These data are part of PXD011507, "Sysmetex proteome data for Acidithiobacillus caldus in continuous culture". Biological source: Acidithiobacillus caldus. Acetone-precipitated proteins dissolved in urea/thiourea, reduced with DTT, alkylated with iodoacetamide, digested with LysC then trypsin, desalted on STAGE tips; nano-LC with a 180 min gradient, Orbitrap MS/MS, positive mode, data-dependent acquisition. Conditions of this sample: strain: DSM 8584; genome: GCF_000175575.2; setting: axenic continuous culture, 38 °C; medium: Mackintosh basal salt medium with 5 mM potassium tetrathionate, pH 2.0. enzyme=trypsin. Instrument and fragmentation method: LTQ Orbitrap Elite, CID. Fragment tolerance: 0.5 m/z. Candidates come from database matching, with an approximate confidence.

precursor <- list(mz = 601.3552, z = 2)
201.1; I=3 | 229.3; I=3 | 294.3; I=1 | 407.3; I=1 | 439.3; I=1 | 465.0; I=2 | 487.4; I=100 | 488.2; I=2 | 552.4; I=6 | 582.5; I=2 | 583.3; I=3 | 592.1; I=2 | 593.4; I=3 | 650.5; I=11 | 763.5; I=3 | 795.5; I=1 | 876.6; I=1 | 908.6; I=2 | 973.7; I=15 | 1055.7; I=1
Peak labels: {"a2": 201.1, "b2": 229.3, "y2": 294.3, "y3": 407.3, "b4": 439.3, "y8(2+)": 487.4, "b5": 552.4, "y4": 593.4, "y5": 650.5, "y6": 763.5, "b7": 795.5, "y7": 876.6, "b8": 908.6, "y8": 973.7, "b9": 1055.7}
Proposed sequence: DIPLLGWLFK (confidence 99%)
Formula: C61H92N12O13; Intensity explained: 93%; Backbone bonds with an ion: 8 of 9; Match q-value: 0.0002; Source protein: Fimbrial protein (BAE30_09295, A0A1E7YUJ3); Position in protein: 556-565; Measured neutral mass: 1200.696 Da